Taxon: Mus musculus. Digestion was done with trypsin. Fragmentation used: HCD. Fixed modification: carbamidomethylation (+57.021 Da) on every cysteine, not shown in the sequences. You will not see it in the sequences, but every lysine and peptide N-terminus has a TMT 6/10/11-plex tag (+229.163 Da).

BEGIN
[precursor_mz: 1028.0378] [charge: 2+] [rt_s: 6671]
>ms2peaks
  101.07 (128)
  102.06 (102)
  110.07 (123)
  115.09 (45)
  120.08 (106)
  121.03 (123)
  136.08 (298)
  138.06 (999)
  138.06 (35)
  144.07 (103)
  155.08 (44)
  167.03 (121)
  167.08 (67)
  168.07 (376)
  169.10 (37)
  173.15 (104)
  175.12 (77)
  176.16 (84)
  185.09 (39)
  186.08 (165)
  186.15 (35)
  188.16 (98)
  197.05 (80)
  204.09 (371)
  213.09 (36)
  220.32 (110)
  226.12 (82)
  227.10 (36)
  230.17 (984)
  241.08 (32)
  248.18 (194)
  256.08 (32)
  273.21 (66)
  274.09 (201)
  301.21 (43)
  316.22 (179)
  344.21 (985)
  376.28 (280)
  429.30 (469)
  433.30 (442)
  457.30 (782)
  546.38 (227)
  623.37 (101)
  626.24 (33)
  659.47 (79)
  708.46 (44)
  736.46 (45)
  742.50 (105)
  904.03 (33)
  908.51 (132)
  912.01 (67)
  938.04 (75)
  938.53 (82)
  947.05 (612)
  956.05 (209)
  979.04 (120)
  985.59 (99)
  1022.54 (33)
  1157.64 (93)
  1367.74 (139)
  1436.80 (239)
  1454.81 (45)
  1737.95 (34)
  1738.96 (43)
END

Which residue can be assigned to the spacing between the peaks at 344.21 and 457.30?
The gap equals 113.09 and corresponds to leucine or isoleucine (L/I), which has a residue mass of 113.08.

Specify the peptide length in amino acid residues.
A total of 14 residues.

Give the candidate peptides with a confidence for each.
NLPS[+79.9663]LGDNEM[+15.9949]LIGK (99%)

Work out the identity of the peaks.
- imm(E), 102.06
- whole tag, 230.17
- a(1), 316.22
- b(1), 344.21
- y(1), 376.28
- a(2), 429.30
- y(2), 433.30
- b(2), 457.30
- y(3), 546.38
- b(4)-H3PO4, 623.37
- y(4), 659.47
- b(5)-H3PO4, 736.46
- y(5)-CH4SO, 742.50
- b(7)-H3PO4, 908.51
- precursor-H3PO4++, 979.04
- y(7)-CH4SO, 985.59
- b(8)-H3PO4, 1022.54
- y(9)-CH4SO, 1157.64

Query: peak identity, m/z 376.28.
The ion y(1) accounts for m/z 376.28: the last residue (K), charge 1+.